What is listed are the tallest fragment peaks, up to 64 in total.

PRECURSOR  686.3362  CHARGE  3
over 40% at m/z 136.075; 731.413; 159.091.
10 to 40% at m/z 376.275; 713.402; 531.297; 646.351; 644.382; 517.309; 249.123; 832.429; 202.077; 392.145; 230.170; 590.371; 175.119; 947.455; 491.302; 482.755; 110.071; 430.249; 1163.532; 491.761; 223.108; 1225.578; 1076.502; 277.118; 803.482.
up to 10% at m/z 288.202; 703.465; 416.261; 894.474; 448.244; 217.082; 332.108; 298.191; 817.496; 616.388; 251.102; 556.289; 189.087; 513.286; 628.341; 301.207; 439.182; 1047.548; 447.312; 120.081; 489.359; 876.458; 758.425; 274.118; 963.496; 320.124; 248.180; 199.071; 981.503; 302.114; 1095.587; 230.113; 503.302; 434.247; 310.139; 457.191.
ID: [+229.1629]-AETLSYSEDWETQLR (confidence 99%)
PTMs: a TMT 6/10/11-plex tag on the N-terminus
Precursor mass error: -4.1 ppm
Cleavages seen: 14 of 14
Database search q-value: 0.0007
Protein match: Anhydro-N-acetylmuramic acid kinase (EU348_03510, A0A411DIV2)
Position in protein: 37-51
Order not fixed by the main ion series: none
Fragment ions:
mz,ion
175.119,y1
288.202,y2
416.261,y3
517.309,y4
646.351,y5
832.429,y6
947.455,y7
1076.502,y8
1163.532,y9
301.207,b1
430.249,b2
531.297,b3
644.382,b4
731.413,b5
894.474,b6
981.503,b7
1225.578,b9
628.341,y5-H2O
513.286,b3-H2O
713.402,b5-H2O
876.458,b6-H2O
963.496,b7-H2O
503.302,a3
616.388,a4
189.087,internal SE-CO
199.071,internal SE-H2O
217.082,internal SE
223.108,internal SY-CO
230.113,internal TQ
251.102,internal SY
274.118,internal DW-CO
302.114,internal DW
332.108,internal SED
136.075,imm. Y
159.091,imm. W
230.170,tag ion

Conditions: The sample originates from Chryseobacterium sp. P567. The sample: strain: WX1; material: cells; time: 24 h; medium: doxycycline degradation medium. Digestion was done with trypsin. Which instrument and fragmentation? Orbitrap Exploris 480 and HCD.